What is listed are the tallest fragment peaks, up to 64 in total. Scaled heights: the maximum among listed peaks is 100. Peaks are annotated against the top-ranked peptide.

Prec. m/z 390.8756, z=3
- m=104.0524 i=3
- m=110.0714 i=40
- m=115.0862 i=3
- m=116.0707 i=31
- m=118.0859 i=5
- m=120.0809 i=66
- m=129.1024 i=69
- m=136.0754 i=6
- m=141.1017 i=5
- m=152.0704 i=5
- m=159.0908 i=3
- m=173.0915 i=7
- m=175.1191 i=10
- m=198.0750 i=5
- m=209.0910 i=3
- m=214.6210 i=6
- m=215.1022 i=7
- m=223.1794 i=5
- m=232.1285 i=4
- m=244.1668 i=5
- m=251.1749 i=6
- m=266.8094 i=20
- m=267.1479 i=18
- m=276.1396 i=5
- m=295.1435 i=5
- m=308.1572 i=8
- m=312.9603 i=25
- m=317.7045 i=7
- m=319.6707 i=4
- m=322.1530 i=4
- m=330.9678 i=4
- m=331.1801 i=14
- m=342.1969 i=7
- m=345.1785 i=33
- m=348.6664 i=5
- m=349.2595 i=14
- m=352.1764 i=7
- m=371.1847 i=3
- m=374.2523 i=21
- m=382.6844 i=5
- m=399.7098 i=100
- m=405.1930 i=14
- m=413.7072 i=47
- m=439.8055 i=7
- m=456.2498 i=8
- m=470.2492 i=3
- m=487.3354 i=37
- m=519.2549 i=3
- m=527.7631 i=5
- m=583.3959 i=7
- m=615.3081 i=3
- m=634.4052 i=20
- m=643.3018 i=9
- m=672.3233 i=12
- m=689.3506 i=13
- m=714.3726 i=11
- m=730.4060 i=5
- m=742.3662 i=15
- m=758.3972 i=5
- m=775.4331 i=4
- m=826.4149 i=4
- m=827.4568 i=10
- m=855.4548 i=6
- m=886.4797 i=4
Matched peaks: 118.0859: y1 +V, 232.1285: y2 +N, 214.6210: b3(2+) +RRD, 689.3506: b5 +FN, 345.1785: b5(2+), 826.4149: b6 +H, 413.7072: b6(2+), 470.2492: b7(2+) +I, 215.1022: y2-17, 672.3233: b5-17, 405.1930: b6-17(2+), 110.0714: immonium H, 120.0809: immonium F
Leading candidate: RRDFNHINV
Assignment confidence: almost certain
Other candidates: n/a
Formula: C50H79N19O14 | Calculated monoisotopic mass: 1169.6054 Da | Intensity explained: 30% | Bonds covered: 5 of 8 | Source protein: Large ribosomal subunit protein uL6 (RPL9, P32969) | Position in protein: 35-43

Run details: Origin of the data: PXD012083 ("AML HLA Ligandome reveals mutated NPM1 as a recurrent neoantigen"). Origin (species): Homo sapiens. Experimental condition: material: peripheral blood mononuclear cells; clinical group: acute myeloid leukemia; extract: HLA-bound peptides (immunoprecipitation). Digestion: none; peptides measured without protease treatment. Precursors were fragmented using HCD.